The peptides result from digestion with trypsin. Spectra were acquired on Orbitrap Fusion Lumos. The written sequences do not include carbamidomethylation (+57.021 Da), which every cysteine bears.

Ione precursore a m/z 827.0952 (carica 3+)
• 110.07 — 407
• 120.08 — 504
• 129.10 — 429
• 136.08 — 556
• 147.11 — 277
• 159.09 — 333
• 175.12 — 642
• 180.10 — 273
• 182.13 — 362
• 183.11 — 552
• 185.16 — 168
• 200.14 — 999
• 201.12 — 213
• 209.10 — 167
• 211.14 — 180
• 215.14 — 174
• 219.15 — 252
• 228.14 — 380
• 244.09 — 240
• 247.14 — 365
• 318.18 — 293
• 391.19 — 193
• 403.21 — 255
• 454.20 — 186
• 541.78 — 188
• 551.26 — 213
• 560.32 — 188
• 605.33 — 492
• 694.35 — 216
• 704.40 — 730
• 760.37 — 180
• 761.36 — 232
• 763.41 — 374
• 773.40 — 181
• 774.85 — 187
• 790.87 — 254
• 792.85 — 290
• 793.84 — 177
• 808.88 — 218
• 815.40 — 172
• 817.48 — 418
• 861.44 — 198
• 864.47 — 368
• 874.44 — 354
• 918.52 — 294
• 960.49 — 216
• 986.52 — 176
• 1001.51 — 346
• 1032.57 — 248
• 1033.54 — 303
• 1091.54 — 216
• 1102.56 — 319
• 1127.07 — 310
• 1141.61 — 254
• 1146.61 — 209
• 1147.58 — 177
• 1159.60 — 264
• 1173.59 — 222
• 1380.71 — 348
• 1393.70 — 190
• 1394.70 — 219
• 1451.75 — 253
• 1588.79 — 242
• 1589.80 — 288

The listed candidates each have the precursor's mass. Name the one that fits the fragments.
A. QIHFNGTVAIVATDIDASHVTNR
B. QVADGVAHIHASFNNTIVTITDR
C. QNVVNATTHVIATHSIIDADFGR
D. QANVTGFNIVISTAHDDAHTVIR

B, namely QVADGVAHIHASFNNTIVTITDR. The b and y ion matches total 1 for A, 13 for B, 1 for C and 1 for D.

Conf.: 99%
Identified fragments: 110.07 immonium H, 120.08 immonium F, 175.12 y1+, 183.11 VT-H2O internal, 200.14 a2+, 201.12 VT internal, 209.10 AH internal, 215.14 TI internal, 228.14 b2+, 244.09 ADG internal, 391.19 y3+, 454.20 b5-NH3+, 541.78 b11-NH3++, 605.33 y5+, 704.40 y6+, 760.37 b8-H2O+, 761.36 b8-NH3+, 817.48 y7+, 874.44 b9-NH3+, 918.52 y8+, 1032.57 y9+, 1033.54 y19++, 1146.61 y10+, 1380.71 y12+, 1451.75 y13+, 1588.79 y14+, 1589.80 y14+ isotope